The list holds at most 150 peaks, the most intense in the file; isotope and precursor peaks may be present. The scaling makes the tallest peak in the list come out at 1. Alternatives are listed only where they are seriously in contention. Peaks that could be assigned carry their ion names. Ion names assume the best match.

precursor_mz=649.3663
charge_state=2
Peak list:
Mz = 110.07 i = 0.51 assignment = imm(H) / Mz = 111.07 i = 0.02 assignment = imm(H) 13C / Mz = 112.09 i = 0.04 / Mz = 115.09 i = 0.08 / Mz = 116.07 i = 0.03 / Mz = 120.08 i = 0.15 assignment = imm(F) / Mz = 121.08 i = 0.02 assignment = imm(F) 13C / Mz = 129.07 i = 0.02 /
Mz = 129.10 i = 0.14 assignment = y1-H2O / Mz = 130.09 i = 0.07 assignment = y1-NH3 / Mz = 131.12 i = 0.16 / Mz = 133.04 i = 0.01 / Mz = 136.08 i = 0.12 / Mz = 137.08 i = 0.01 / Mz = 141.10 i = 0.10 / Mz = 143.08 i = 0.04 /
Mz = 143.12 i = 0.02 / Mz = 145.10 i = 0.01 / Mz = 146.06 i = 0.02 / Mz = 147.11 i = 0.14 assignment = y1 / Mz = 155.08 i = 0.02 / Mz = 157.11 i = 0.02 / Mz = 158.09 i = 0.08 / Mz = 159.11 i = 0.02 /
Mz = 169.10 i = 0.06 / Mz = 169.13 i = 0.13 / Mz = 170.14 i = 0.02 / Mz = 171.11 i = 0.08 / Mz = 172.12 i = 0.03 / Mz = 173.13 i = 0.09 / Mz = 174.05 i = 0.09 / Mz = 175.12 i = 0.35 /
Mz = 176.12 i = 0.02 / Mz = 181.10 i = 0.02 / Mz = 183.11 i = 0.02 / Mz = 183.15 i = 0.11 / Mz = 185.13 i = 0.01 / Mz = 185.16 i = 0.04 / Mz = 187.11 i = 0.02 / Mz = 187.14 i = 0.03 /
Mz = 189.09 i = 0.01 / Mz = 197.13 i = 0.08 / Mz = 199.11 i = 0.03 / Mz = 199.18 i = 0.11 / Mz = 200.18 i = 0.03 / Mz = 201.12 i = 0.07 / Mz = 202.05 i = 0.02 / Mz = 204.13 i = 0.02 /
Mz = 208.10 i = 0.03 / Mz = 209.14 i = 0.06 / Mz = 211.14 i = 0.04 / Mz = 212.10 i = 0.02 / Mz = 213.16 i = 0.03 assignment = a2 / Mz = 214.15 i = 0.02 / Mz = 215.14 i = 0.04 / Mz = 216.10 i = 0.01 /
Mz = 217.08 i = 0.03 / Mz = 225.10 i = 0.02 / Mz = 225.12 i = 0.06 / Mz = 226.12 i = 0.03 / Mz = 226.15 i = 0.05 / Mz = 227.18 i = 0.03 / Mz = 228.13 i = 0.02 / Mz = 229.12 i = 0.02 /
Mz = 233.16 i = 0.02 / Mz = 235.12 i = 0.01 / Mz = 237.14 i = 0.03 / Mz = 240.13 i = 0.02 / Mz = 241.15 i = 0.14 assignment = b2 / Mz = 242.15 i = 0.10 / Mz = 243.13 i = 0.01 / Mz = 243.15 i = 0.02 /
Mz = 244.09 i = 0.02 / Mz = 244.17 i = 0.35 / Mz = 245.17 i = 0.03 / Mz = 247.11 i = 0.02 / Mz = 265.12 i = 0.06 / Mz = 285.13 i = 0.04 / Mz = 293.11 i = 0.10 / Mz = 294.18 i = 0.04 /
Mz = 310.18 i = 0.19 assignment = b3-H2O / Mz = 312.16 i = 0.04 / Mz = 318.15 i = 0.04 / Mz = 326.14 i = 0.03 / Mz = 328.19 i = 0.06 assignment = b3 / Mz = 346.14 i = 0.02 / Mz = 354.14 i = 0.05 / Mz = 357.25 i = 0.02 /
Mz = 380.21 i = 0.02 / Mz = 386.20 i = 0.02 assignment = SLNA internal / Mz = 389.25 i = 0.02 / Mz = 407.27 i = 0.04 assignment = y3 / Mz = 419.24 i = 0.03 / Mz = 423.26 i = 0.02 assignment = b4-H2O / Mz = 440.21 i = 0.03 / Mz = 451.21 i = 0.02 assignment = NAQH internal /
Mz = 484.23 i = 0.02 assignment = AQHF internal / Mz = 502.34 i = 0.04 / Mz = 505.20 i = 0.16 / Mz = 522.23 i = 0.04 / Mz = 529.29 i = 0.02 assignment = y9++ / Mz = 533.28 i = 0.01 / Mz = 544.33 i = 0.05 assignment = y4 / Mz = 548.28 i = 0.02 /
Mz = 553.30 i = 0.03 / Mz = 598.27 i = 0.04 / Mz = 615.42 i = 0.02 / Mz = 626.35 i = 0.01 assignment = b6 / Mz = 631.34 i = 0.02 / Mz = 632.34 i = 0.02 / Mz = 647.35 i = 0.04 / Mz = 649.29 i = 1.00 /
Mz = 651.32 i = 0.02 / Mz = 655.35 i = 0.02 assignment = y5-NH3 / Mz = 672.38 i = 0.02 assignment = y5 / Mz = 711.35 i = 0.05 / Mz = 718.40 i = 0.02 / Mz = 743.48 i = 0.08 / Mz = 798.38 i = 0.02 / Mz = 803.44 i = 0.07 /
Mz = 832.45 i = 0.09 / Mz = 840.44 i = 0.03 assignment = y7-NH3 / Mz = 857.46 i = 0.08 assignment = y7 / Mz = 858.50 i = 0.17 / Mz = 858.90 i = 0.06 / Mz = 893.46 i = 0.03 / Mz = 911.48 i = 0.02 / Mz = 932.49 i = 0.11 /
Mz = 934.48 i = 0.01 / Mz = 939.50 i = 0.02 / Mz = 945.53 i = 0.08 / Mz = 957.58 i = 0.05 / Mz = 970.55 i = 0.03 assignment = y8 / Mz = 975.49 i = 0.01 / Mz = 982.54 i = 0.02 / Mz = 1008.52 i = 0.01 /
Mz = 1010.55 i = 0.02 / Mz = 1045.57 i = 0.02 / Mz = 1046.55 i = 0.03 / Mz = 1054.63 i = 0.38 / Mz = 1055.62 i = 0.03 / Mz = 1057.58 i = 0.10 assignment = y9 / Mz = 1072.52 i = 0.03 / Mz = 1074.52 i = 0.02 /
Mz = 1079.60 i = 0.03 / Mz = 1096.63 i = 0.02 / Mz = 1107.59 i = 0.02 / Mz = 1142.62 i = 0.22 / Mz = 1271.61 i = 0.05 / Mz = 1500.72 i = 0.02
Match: (fo)-IVSLNAQHFLK (85%)
Calculated monoisotopic mass: 1296.7190 Da | Share of listed intensity explained: 21% | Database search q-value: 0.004 | Precursor neutral mass: 1296.718 Da | Order not fixed by the main ion series: I1-V2, N5-A6, F9-L10

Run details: The study covers Spodoptera frugiperda and Trichoplusia ni. Conditions of this sample: strain: Sf21; material: cells; extract: tryptic peptides, high pH reversed-phase prefractionated; method: MaxQuant Andromeda peak list, HCD FTMS. The sample was digested using trypsin. The peak lists were processed by MaxQuant, which moves fragments of known charge to their 1+ m/z.